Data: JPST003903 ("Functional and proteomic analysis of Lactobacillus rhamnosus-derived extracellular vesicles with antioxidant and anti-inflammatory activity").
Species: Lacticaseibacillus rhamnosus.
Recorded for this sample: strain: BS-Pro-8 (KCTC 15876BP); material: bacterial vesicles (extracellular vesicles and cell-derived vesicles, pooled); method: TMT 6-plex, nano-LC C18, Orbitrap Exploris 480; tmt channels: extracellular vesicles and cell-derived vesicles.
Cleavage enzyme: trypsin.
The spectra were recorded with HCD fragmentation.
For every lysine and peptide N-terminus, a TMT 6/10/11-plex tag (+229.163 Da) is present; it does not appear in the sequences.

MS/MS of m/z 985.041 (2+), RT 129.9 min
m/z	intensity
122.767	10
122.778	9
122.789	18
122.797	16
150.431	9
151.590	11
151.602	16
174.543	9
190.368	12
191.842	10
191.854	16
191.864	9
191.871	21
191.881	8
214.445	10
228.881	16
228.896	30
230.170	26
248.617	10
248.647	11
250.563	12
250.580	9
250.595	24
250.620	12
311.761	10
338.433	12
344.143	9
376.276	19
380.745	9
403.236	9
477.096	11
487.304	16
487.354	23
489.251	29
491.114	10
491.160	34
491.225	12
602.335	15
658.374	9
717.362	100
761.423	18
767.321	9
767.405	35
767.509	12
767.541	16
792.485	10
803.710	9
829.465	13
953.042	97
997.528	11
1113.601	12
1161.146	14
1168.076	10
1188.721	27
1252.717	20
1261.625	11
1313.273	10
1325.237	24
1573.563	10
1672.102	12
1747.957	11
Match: SGDIDPSLVGYLM(+15.99)K (90%)
Monoisotopic mass: 1968.0644 Da
Bonds covered: 5 of 13
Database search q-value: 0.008
Protein match: Acetate kinase (ackA, A0AAP8J1A5)
Protein's organism: Lacticaseibacillus rhamnosus
Precursor neutral mass: 1968.067 Da
Annotation: tag ion = 230.170, y1 = 376.276, b3 = 489.251, b4 = 602.335, b5 = 717.362, y5-CH4SO = 792.485, precursor-CH4SO++ = 953.042, b9 = 1113.601, y9-CH4SO = 1188.721, y9 = 1252.717